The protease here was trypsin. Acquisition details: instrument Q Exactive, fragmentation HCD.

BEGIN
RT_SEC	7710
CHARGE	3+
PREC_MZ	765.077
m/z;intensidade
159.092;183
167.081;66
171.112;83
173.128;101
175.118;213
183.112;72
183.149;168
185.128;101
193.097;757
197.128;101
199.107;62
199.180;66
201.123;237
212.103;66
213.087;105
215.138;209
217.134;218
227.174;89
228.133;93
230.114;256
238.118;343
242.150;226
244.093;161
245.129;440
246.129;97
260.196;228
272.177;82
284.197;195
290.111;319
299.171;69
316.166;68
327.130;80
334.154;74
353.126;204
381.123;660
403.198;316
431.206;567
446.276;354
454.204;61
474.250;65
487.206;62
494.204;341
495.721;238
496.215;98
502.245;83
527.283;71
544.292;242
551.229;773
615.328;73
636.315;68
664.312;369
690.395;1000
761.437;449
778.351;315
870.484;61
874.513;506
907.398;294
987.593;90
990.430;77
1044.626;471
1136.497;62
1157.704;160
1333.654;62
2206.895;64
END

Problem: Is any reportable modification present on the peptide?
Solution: Yes, record carbamidomethylation on the N-terminus and carbamidomethylation on C2.

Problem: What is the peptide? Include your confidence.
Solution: (cam)-YC(cam)IGLNETQLGIIAPFWLK 90%

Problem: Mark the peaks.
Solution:
ion	m/z
imm W	159.092
int. IG	171.112
int. IA	185.128
a1	193.097
int. II-28	199.180
int. TQ-18	212.103
int. PF-28	217.134
int. II	227.174
int. LN	228.133
int. TQ	230.114
int. QL	242.150
int. NE	244.093
int. PF	245.129
y2	260.196
int. IGL	284.197
int. QLG	299.171
int. APF	316.166
int. FW	334.154
a2	353.126
b2	381.123
int. PFW	431.206
y3	446.276
b3	494.204
int. APFW	502.245
int. PFWL	544.292
b4	551.229
a5	636.315
b5	664.312
y5	690.395
y6	761.437
b6	778.351
y7	874.513
b7	907.398
y8	987.593
b8-18	990.430
y9	1044.626
b9	1136.497
y10	1157.704

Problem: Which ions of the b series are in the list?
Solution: b2, b3, b4, b5, b6, b7 and b9.

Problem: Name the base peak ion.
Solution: m/z 690.395 is y5: the last 5 residues (PFWLK), charge 1+.

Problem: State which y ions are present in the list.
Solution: y2, y3, y5, y6, y7, y8, y9 and y10.

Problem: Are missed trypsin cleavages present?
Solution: No, none.